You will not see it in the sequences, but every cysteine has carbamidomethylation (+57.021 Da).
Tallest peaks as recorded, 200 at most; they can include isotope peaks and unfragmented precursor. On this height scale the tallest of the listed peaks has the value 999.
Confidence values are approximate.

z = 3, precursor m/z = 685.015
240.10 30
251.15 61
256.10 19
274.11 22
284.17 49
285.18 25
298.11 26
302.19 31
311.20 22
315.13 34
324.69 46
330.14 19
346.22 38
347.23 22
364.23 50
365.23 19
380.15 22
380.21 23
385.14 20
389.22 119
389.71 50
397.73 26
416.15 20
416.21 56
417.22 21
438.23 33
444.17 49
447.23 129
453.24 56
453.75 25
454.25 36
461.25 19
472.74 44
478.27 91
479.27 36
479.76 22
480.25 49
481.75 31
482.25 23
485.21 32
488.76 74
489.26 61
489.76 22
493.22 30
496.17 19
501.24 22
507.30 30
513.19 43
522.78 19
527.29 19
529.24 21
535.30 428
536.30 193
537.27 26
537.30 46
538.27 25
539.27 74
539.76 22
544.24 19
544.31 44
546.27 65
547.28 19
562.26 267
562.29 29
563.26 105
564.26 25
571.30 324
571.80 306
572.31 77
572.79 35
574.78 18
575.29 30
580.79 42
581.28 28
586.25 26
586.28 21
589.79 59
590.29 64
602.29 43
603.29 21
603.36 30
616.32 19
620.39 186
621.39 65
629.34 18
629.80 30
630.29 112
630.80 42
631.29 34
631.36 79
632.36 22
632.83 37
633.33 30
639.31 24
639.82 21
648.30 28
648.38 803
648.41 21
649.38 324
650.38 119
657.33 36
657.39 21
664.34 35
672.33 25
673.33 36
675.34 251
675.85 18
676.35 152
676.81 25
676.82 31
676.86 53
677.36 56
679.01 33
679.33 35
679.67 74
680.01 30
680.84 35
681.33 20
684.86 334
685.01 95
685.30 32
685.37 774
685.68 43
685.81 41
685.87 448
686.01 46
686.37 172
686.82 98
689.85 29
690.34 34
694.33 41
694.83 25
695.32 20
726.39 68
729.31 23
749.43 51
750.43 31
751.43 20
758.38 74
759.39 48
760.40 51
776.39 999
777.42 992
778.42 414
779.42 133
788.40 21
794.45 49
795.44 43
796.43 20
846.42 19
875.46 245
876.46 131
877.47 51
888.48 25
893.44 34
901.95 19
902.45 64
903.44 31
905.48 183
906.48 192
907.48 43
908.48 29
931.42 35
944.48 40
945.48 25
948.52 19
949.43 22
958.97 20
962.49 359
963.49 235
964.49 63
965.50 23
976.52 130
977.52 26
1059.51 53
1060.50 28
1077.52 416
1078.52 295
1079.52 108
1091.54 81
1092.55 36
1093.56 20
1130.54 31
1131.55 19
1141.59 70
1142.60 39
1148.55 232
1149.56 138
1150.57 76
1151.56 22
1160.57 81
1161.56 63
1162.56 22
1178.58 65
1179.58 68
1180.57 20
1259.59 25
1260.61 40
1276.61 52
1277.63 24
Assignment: HLLNGIEQADSVTIDYHK (0.99)
PTMs: none
Molecular formula: C90H141N25O30
Intensity explained: 69%
Backbone bonds with an ion: 15 of 17
Precursor neutral mass: 2052.023 Da
Fragment matches:
y2	284.17
y3	447.23
y4	562.26
y5	675.34
y6	776.39
y7	875.46
y7++	438.23
y8	962.49
y8++	481.75
y9	1077.52
y9++	539.27
y10	1148.55
y10++	574.78
y11	1276.61
y16++	901.95
b2	251.15
b3	364.23
b4	478.27
b5	535.30
b6	648.38
b6++	324.69
b7	777.42
b7++	389.22
b8	905.48
b8++	453.24
b9	976.52
b9++	488.76
b10	1091.54
b10++	546.27
b11	1178.58
b11++	589.79
b13++	689.85
y5-H2O	657.33
y6-H2O	758.38
y8-H2O	944.48
y8-H2O++	472.74
y9-H2O	1059.51
y9-NH3	1060.50
y10-H2O	1130.54
y11-NH3	1259.59
y11-H2O++	629.80
y11-NH3++	630.29
y12-H2O++	694.33
b3-H2O	346.22
b4-NH3	461.25
b6-NH3	631.36
b7-NH3	760.40
b7-H2O++	380.21
b9-H2O++	479.76
b9-NH3++	480.25
b10-H2O++	537.27
b11-H2O	1160.57
b11-H2O++	580.79
b12-NH3	1260.61
b13-H2O++	680.84
b13-NH3++	681.33
a5	507.30
a6	620.39
a7	749.43
a9	948.52
precursor-H2O+++	679.01
precursor-NH3+++	679.33
precursor+++	685.01
int. EQAD	444.17
int. TIDY	493.22
int. IDYH	529.24
b3 13C	365.23
b8++ 13C	453.75
b4 13C	479.27
y8++ 13C	482.25
b9++ 13C	489.26
b5 13C	536.30
b5 13C2	537.30
y4 13C	563.26
y4 13C2	564.26
b11++ 13C	590.29
a6 13C	621.39
b6-NH3 13C	632.36
b6 13C	649.38
y5 13C	676.35
precursor-NH3+++ 13C	679.67
y12-H2O++ 13C	694.83
y12-H2O++ 13C2	695.32
a7 13C	750.43
a7 13C2	751.43
b7 13C	778.42
b7 13C2	779.42
y7 13C	876.46
y7 13C2	877.47
b8 13C	906.48
b8 13C2	907.48
b8 13C3	908.48
y8-H2O 13C	945.48
y8 13C	963.49
y8 13C2	964.49
y8 13C3	965.50
b9 13C	977.52
y9 13C	1078.52
y9 13C2	1079.52
b10 13C	1092.55
y10-H2O 13C	1131.55
y10 13C	1149.56
y10 13C2	1150.57
y10 13C3	1151.56
b11-H2O 13C	1161.56
b11-H2O 13C2	1162.56
b11 13C	1179.58

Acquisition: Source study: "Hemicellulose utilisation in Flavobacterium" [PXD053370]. The sample material stems from Flavobacterium sp. F52. Recorded for this sample: strain: DSM2064 (UW101); material: whole cells; medium: minimal A medium with glucose. The proteins had been digested by trypsin. MS/MS acquired on Orbitrap Fusion.